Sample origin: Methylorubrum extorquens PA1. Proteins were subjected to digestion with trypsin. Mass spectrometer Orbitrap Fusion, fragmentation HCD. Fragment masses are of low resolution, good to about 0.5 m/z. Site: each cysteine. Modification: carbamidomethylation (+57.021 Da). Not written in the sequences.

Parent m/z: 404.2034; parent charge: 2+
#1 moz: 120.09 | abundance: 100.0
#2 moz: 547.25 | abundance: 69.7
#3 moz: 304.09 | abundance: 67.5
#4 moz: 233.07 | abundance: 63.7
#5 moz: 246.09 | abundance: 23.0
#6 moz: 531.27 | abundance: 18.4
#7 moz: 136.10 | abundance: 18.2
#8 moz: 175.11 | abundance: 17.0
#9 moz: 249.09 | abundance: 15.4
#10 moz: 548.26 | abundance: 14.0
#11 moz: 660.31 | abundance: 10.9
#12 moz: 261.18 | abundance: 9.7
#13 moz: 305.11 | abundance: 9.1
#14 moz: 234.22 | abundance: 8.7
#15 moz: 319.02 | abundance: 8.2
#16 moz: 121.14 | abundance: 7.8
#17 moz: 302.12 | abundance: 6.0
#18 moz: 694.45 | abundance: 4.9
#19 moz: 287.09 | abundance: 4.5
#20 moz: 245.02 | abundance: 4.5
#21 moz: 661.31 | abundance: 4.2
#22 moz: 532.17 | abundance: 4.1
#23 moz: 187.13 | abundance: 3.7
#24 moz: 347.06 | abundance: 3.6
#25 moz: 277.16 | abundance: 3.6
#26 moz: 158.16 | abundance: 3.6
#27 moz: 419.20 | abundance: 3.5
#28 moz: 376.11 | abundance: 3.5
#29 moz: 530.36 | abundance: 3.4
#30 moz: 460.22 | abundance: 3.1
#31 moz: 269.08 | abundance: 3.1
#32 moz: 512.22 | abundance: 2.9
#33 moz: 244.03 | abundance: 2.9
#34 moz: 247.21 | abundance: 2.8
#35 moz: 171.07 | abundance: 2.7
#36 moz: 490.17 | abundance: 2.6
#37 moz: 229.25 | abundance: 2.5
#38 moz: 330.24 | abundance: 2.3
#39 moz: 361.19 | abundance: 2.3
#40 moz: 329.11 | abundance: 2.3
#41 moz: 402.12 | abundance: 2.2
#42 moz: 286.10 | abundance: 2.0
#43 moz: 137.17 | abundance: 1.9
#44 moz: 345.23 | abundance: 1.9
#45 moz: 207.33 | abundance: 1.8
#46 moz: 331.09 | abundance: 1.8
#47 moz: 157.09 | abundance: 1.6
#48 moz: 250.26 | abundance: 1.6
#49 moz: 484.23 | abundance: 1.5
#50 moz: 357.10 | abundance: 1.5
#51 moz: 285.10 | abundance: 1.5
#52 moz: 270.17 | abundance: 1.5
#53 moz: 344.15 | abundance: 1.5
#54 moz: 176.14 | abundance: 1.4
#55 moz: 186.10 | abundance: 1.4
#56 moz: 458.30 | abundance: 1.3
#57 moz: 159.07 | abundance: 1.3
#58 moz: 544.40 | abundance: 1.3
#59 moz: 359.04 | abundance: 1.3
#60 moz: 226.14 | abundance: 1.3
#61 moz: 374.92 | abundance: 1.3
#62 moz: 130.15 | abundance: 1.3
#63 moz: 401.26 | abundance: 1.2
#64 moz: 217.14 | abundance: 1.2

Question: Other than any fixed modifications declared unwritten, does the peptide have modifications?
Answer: No reportable modification.

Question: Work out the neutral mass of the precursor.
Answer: 806.392 Da [(m/z − 1.00728) × 2].

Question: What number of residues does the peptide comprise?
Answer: A total of 7 residues.

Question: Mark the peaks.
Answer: y1 +R at 175.11; y2 +E at 304.09; y3 +D at 419.20; y4 +A at 490.17; y4^2+ at 246.09; y5 +G at 547.25; y6 +L at 660.31; b2 +FL at 261.18; y1-NH3 at 158.16; y2-NH3 at 287.09; y3-NH3 at 402.12; a2 at 233.07; a4 at 361.19; y5 13C at 548.26; y6 13C at 661.31

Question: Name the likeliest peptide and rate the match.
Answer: FLGADER 99%

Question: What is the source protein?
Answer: Polyribonucleotide nucleotidyltransferase (pnp, A9W8P8), residues 677 to 683.

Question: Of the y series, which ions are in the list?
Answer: y1, y2, y3, y4, y5 and y6.

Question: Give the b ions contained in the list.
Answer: b2.